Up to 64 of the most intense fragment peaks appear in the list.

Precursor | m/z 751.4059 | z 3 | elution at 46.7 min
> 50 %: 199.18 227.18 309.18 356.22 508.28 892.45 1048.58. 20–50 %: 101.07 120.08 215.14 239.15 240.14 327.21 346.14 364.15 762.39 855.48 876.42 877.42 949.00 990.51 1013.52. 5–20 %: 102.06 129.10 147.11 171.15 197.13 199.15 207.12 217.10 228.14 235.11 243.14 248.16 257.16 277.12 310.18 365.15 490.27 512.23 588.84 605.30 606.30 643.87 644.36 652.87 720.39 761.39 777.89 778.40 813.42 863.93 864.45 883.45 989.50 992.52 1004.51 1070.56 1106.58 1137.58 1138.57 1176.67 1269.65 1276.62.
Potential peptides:
1) LLEIGTADAVYNHPLHPYTK (confident)
Calculated monoisotopic mass: 2251.1637 Da | Mass error: +14.3 ppm | Bonds covered: 12 of 19 | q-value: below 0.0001 | Measured neutral mass: 2251.196 Da
Fragment annotation: 102.06 = E immonium; 129.10 = y1-H2O; 147.11 = y1; 199.18 = a2; 215.14 = internal LE-CO; 227.18 = b2; 243.14 = internal LE; 248.16 = y2; 356.22 = b3; 490.27 = y4-H2O; 508.28 = y4; 512.23 = internal YNHP; 720.39 = y12++; 777.89 = y13++; 778.40 = y13++ iso1; 813.42 = y14++; 855.48 = y7; 864.45 = b16-NH3++; 883.45 = y16-H2O++; 892.45 = y16++; 949.00 = y17++; 1004.51 = y18-H2O++; 1013.52 = y18++; 1106.58 = y9; 1269.65 = y10
Probable co-eluting peptide: FSEFLDGVDNQTK/2 at m/z 750.37, with 235.11 = b2; 364.15 = b3; 605.30 = y5; 761.39 = y7; 876.42 = y8; 989.50 = y9

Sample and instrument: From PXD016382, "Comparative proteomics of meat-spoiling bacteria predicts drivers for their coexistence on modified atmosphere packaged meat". Cleavage enzyme: trypsin. Spectra were recorded on Q Exactive HF-X using HCD fragmentation.